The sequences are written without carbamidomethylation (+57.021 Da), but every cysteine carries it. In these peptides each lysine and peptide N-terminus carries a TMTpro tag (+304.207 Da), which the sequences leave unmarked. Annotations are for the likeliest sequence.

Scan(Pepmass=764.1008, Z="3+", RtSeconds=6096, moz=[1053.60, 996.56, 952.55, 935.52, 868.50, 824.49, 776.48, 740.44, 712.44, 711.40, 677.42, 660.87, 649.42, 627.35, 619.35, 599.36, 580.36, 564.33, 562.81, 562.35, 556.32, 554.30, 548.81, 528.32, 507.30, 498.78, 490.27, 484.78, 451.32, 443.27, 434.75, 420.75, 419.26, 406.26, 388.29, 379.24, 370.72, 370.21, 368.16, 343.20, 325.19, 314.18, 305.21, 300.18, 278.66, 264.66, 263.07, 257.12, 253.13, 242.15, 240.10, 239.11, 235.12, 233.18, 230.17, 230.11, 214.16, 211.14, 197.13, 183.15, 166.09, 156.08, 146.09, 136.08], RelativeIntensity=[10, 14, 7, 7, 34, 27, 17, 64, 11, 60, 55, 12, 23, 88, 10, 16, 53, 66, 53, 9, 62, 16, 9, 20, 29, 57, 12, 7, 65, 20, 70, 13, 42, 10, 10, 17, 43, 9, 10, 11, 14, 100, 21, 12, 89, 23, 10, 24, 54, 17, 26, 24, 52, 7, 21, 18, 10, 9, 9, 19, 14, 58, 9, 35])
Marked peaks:
451.32 → y1 +K
580.36 → y2 +E
711.40 → y3 +M
824.49 → y4 +L
952.55 → y5 +Q
1053.60 → y6 +T
419.26 → b1 +N
556.32 → b2 +H
278.66 → b2^2
627.35 → b3 +A
314.18 → b3^2
740.44 → b4 +L
370.72 → b4^2
868.50 → b5 +Q
434.75 → b5^2
996.56 → b6 +Q
498.78 → b6^2
562.81 → b7^2 +Q
619.35 → b8^2 +L
562.35 → y2-H2O
935.52 → y5-NH3
490.27 → b6-NH3^2
554.30 → b7-NH3^2
660.87 → b9-H2O^2
528.32 → a2
599.36 → a3
712.44 → a4
214.16 → int LQ-CO
230.11 → int TQ
242.15 → int LQ
257.12 → int QQ
325.19 → int QLT-H2O
343.20 → int QLT
370.21 → int LQQ
305.21 → whole tag
Peptide call: NHALQQQLTQLMEK
Match confidence: confident, 99%
Mods: only the fixed ones; Share of listed intensity explained: 64%; Backbone bonds with an ion: 13 of 13; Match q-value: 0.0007; Protein match: Early endosome antigen 1 (Eea1, A0A8I6AIN6); Location: 717-730; Residues the ladder does not order: none

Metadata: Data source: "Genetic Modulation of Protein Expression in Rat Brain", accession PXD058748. The sample was sourced from Rattus norvegicus. Experimental condition: material: whole brain. The enzyme used for digestion was trypsin. These are HCD spectra acquired on Orbitrap Fusion.